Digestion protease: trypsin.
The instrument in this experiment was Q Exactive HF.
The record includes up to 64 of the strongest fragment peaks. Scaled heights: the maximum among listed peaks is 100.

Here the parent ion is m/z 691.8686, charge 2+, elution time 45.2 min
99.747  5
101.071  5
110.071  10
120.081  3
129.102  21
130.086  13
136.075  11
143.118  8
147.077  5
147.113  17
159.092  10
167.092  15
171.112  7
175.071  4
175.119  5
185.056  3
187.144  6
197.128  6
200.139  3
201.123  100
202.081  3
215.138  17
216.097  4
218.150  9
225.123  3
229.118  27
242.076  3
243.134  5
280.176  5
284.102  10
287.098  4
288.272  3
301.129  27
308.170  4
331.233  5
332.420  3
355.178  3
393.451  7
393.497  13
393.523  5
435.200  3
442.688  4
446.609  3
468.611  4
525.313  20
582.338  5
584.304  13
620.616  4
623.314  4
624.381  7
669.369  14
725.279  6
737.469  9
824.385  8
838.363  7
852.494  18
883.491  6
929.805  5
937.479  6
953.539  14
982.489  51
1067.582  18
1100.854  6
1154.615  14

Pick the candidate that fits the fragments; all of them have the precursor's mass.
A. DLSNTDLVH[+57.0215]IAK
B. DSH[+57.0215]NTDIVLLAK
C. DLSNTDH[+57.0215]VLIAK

The answer is A.

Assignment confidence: 90%
Peaks accounted for:
110.071 → Imm-H
129.102 → y1-H2O
130.086 → y1-NH3
147.113 → y1
200.139 → y2-H2O
201.123 → a2
202.081 → int SN
216.097 → int NT
218.150 → y2
229.118 → b2
280.176 → int H[+57.0215]I-CO
308.170 → int H[+57.0215]I
331.233 → y3
525.313 → y4
624.381 → y5
737.469 → y6
852.494 → y7
953.539 → y8
1067.582 → y9
1154.615 → y10